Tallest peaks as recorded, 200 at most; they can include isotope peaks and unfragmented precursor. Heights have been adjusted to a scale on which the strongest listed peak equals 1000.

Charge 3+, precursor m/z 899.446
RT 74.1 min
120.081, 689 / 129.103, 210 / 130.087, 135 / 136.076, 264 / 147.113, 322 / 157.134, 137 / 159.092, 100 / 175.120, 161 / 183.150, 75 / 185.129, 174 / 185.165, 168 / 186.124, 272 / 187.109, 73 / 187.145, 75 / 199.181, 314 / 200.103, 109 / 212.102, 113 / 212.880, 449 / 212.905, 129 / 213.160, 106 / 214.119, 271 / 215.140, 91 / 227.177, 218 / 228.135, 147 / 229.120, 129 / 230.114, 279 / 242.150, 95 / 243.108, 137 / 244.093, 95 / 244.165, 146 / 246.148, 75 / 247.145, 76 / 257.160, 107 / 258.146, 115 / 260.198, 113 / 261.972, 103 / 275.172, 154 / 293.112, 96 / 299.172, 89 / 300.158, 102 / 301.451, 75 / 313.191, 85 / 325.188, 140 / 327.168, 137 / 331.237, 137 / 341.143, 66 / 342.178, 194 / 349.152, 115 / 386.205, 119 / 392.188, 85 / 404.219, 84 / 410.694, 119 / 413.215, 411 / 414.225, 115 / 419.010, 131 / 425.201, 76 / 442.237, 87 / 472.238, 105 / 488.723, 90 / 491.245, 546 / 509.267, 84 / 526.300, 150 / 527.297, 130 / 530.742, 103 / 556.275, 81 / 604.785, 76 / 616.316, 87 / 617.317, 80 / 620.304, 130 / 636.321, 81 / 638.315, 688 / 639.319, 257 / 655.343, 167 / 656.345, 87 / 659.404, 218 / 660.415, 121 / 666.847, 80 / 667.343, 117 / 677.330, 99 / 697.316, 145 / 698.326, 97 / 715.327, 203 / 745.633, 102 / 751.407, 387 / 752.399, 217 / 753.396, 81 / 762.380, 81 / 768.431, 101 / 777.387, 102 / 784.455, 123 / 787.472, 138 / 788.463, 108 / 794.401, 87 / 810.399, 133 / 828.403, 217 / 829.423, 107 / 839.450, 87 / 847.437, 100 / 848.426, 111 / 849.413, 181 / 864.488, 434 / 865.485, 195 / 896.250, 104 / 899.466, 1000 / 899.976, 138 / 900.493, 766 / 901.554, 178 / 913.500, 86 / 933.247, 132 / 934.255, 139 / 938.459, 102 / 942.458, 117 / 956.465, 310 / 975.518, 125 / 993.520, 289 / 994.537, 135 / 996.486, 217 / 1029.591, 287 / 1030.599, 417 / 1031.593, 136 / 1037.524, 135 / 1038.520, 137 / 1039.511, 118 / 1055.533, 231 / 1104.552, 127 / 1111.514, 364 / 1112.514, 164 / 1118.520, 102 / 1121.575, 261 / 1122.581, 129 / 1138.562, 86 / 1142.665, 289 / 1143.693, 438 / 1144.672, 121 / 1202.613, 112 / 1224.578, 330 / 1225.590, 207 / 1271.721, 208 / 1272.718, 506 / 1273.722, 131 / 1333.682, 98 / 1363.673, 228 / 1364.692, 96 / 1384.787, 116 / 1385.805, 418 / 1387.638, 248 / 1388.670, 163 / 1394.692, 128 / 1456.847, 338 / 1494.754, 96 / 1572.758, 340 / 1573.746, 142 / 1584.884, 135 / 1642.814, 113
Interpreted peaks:
147.113: y1
275.172: y2
404.219: y3
491.245: y4
638.315: y5
751.407: y6
864.488: y7
993.520: y8
1121.575: y9
1363.673: y11
1494.754: y12
185.129: b2
300.158: b3
472.238: b5
715.327: b7
828.403: b8
956.465: b9
1055.533: b10
1202.613: b11
129.103: y1-H2O
130.087: y1-NH3
257.160: y2-H2O
258.146: y2-NH3
386.205: y3-H2O
620.304: y5-H2O
975.518: y8-H2O
1104.552: y9-NH3
616.316: y10-H2O++
697.316: b7-H2O
810.399: b8-H2O
938.459: b9-H2O
1037.524: b10-H2O
1038.520: b10-NH3
157.134: a2
120.081: imm. F
639.319: y5 isotope
698.326: b7-H2O isotope
865.485: y7 isotope
1122.581: y9 isotope
Rank 1: LADTADQLQVFMNQQELLFSEQK 0.99
PTMs: none | Chemical formula: C118H186N30O40S | Monoisotopic mass: 2695.3163 Da | Bonds covered: 18 of 22 | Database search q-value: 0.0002 | Protein's organism: Danio rerio | Precursor neutral mass: 2695.316 Da | Order not fixed by the main ion series: L1-A2, T4-A5, D6-Q7, N13-Q14
Probable second peptide in the scan: NVQALEIELQSQLALK, charge 2, m/z 899.01; its peaks: b2 214.119, y2 260.198, y3 331.237, b3 342.178, b4 413.215, b5 526.300, b6 655.343, y7 787.472, y9 1029.591, y11 1271.721

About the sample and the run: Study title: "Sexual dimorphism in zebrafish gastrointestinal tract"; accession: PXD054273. The specimen is from Danio rerio. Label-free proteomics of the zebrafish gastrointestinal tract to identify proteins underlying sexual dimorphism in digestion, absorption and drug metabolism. Recorded for this sample: material: gastrointestinal tract. The protease used was trypsin. MS/MS on Q Exactive HF, fragmentation by HCD.